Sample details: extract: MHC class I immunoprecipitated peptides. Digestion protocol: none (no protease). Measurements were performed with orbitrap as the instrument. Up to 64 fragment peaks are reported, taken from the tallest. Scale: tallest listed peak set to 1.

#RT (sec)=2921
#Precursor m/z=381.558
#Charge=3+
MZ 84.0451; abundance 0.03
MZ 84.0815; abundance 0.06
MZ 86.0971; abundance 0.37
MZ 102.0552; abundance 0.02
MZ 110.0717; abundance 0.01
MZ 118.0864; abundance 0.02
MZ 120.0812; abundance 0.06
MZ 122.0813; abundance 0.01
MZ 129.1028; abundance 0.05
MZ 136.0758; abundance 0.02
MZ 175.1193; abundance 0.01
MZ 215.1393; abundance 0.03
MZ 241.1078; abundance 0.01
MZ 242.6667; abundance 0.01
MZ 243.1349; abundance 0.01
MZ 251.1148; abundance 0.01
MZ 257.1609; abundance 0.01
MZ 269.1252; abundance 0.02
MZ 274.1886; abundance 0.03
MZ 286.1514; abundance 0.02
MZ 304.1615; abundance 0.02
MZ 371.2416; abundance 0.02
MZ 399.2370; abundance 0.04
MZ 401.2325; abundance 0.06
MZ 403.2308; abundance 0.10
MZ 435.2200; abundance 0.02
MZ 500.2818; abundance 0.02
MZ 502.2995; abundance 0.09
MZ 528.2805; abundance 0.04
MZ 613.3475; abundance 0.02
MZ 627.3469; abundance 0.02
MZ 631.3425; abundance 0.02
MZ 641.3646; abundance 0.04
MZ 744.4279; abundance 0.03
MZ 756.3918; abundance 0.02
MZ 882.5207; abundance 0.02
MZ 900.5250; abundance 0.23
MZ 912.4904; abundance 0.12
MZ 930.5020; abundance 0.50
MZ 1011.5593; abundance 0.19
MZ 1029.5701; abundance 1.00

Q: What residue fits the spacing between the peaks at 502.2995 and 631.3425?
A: A gap of 129.0430 fits glutamate (E), residue mass 129.0426.

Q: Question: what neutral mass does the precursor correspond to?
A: Neutral mass = 3 × (m/z − 1.00728) = 1141.652 Da.

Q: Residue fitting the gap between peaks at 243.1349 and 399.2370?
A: Measured gap 156.1021 versus residue mass 156.1011: a match to arginine (R).

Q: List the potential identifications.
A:
1. LERLEVERV	0.99

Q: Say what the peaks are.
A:
| m/z | ion |
|---|---|
| 84.0451 | imm. E-18 |
| 86.0971 | imm. L/I |
| 102.0552 | imm. E |
| 118.0864 | y1 |
| 215.1393 | a2 |
| 243.1349 | b2 |
| 257.1609 | y2-17 |
| 274.1886 | y2 |
| 286.1514 | ER internal |
| 371.2416 | a3 |
| 399.2370 | b3 |
| 403.2308 | y3 |
| 502.2995 | y4 |
| 528.2805 | ERLE internal |
| 631.3425 | y5 |
| 641.3646 | b5 |
| 744.4279 | y6 |
| 882.5207 | y7-18 |
| 900.5250 | y7 |
| 1011.5593 | y8-18 |
| 1029.5701 | y8 |

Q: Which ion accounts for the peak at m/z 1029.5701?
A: m/z 1029.5701: y8, the last 8 residues (ERLEVERV), charge 1+.

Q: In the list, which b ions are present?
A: b2, b3 and b5.

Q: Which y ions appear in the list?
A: y1, y2, y3, y4, y5, y6, y7 and y8.